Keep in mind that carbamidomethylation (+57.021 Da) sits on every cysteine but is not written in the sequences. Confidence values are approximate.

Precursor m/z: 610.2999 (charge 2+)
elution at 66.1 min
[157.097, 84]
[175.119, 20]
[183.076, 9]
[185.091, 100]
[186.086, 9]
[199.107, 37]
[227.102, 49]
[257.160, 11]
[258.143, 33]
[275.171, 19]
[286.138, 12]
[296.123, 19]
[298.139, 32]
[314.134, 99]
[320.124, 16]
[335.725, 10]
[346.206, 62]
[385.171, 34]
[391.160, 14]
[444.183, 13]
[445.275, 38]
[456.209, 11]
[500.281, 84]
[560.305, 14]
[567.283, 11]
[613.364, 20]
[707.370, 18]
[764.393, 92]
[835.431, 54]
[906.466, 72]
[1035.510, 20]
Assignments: 275.17 = y_2, 346.21 = y_3, 445.28 = y_4, 560.31 = y_5, 707.37 = y_6, 764.39 = y_7, 835.43 = y_8, 906.47 = y_9, 1035.51 = y_10, 185.09 = b_2, 314.13 = b_3, 385.17 = b_4, 456.21 = b_5, 257.16 = y_2-H2O, 258.14 = y_2-NH3, 296.12 = b_3-H2O, 157.10 = a_2, 286.14 = a_3, 199.11 = int. PE-CO, 227.10 = int. PE, 298.14 = int. PEA, 320.12 = int. GFD, 391.16 = int. AGFD
Best hit: SPEAAGFDVAQK - 99%
Modifications: none | Theoretical neutral mass: 1218.5881 Da | Matched intensity: 84% | Backbone bonds with an ion: 9 of 11 | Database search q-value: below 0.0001 | Protein's organism: Pseudomonas aeruginosa | Precursor neutral mass: 1218.585 Da | Order taken from the database: S1-P2, Q11-K12

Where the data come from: organism=Pseudomonas aeruginosa PAO1. Proteins were proteolysed with trypsin. Recorded on Q Exactive.